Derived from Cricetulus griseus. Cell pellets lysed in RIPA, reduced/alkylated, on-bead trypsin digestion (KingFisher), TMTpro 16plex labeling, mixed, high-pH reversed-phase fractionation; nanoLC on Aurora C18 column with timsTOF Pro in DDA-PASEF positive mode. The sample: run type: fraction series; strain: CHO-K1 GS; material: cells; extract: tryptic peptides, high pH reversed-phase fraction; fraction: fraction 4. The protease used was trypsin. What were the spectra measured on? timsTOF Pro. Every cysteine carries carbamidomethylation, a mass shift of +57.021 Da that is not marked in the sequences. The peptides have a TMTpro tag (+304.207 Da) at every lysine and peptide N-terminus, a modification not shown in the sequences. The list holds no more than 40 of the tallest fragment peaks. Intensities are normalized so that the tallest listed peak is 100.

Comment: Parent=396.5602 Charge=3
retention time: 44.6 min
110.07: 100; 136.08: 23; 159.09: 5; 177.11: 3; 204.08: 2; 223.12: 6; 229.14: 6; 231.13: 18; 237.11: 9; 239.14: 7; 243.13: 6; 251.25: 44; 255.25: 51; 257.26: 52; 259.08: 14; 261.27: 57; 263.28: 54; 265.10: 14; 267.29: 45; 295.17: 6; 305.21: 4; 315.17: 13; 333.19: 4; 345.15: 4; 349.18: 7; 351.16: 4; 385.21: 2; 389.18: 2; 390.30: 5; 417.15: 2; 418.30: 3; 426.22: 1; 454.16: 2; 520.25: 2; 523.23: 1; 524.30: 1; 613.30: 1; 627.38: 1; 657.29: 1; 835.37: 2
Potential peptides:
1) ILCAHGGR: 0.90
Elemental formula: C44[13C]7H87N15[15N]2O13S | Theoretical neutral mass: 1186.6566 Da | Mass error: +1.9 ppm | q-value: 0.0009
Assignments:
110.07	immonium H
390.30	a1
418.30	b1
426.22	y4
657.29	y6